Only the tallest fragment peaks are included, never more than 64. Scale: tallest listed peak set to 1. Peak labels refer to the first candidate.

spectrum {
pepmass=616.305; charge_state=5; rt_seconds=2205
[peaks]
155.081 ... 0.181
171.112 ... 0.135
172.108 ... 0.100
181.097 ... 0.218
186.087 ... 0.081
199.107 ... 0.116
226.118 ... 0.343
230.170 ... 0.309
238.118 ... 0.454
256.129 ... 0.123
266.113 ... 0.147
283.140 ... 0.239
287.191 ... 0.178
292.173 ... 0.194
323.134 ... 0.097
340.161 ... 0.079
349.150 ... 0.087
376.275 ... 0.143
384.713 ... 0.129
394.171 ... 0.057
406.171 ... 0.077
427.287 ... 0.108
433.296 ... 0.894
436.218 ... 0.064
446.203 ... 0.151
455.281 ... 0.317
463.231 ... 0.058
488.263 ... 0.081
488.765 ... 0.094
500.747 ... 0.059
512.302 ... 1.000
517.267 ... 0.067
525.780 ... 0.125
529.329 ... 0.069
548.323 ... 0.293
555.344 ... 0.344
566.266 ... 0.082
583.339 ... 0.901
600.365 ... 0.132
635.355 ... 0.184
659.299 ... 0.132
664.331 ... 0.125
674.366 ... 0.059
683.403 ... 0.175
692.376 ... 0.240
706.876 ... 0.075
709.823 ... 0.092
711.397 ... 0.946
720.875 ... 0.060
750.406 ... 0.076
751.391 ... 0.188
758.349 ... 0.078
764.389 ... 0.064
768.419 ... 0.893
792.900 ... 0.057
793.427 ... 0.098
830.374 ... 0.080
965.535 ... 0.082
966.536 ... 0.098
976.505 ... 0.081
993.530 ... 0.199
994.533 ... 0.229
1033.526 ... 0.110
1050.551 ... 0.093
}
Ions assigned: none made
Leading candidate: no confident match
Neutral mass: 3076.489 Da

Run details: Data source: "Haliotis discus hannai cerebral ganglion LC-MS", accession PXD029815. Species sampled: Haliotis discus hannai. Recorded for this sample: run type: fraction series; material: cerebral ganglion; time of day: 00:00 (group D) and 12:00 (group L) mixed in TMT set. The sample was digested using trypsin. Instrument used: LTQ FT. Fragmentation used: HCD.